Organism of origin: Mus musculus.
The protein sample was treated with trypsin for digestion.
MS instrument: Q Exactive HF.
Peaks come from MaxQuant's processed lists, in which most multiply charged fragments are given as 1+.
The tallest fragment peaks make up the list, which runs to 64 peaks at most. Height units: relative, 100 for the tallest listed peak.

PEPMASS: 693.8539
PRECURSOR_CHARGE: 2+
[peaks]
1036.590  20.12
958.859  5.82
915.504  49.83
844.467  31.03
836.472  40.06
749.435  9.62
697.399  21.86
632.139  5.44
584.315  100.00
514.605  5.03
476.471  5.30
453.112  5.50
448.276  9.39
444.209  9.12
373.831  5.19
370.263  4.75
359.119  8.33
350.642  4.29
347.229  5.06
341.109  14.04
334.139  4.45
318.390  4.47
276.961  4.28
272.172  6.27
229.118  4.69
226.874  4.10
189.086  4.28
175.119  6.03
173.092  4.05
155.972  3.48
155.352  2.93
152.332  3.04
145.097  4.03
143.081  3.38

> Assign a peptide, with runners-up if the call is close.
#1 EGGDIAFIPSPQR | 99%

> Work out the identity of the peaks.
y1 = 175.119, y5 = 584.315, y6 = 697.399, y7 = 844.467, y8 = 915.504, b4 = 359.119, b4-H2O = 341.109, internal-DI = 229.118